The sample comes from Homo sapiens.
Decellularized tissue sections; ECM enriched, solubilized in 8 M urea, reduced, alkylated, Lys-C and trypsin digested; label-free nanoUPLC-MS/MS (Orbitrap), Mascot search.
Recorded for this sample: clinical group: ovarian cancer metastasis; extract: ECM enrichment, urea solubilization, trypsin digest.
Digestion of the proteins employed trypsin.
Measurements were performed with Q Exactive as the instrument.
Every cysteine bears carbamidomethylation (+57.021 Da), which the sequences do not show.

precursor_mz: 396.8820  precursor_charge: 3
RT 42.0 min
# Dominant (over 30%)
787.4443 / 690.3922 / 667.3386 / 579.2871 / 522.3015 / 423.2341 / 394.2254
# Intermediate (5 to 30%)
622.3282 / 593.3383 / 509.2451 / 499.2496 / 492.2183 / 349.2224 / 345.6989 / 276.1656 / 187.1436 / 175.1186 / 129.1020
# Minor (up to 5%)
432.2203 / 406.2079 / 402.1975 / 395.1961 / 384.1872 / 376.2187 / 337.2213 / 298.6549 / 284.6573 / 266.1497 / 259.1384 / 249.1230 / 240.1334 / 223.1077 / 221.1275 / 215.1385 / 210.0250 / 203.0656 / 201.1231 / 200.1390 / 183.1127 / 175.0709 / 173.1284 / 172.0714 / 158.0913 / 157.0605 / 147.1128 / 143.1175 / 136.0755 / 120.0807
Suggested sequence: SDAKPPAVFTR
How sure: 0.99
Modifications: none
Explained intensity: 67%
Cleavages seen: 8 of 10
Source protein: Chymase (CMA1, P23946)
Protein positions: 222-232
Species: Homo sapiens
Order taken from the database: S1-D2, A3-K4
Peak identities: 175.1186 y1 +R | 276.1656 y2 +T | 423.2341 y3 +F | 522.3015 y4 +V | 593.3383 y5 +A | 690.3922 y6 +P | 345.6989 y6^2 | 787.4443 y7 +P | 394.2254 y7^2 | 203.0656 b2 +SD | 402.1975 b4 +AK | 499.2496 b5 +P | 298.6549 b6^2 +P | 667.3386 b7 +A | 158.0913 y1-NH3 | 259.1384 y2-NH3 | 406.2079 y3-NH3 | 384.1872 b4-H2O | 175.0709 a2 | 200.1390 AK internal | 221.1275 FT-CO internal | 249.1230 FT internal | 266.1497 PPA internal | 120.0807 imm. F